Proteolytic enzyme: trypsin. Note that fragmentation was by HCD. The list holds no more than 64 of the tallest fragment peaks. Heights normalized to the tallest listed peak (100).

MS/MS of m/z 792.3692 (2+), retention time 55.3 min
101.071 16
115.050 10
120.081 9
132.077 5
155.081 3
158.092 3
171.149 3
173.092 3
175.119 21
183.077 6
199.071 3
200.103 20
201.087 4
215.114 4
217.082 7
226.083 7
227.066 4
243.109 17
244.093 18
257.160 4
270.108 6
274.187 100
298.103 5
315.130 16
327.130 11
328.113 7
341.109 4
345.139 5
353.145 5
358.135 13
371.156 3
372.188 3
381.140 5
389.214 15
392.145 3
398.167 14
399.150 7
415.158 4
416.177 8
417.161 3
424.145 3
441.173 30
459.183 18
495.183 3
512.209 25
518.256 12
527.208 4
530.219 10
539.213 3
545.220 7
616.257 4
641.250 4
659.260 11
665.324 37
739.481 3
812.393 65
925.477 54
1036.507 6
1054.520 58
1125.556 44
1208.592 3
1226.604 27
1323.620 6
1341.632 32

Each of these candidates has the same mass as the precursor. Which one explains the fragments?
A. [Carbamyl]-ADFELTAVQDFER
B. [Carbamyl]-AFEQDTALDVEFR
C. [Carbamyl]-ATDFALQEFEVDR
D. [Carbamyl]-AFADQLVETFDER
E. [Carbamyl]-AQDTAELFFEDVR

Answer: E
The b and y ions that match come to 2 for A, 3 for B, 5 for C, 2 for D and 17 for E.

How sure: 85%
Peak assignments:
ion	m/z
y1	175.12
y2	274.19
y3	389.21
y4	518.26
y5	665.32
y6	812.39
y7	925.48
y8	1054.52
y9	1125.56
y10	1226.60
y11	1341.63
b1	115.05
b2	243.11
b3	358.14
b4	459.18
b5	530.22
b6	659.26
y1-NH3	158.09
y2-NH3	257.16
y3-NH3	372.19
y8-H2O	1036.51
y10-H2O	1208.59
y11-H2O	1323.62
b2-NH3	226.08
b3-NH3	341.11
b4-H2O	441.17
b5-H2O	512.21
b6-H2O	641.25
a2	215.11
TA-H2O internal	155.08
TA internal	173.09
AE-H2O internal	183.08
DT-H2O internal	199.07
AE internal	201.09
DT internal	217.08
QD internal	244.09
QDT-H2O internal	327.13
QDT internal	345.14
FED internal	392.15
QDTA internal	416.18
DTAE internal	417.16
FFED internal	539.21
imm. Q	101.07
imm. F	120.08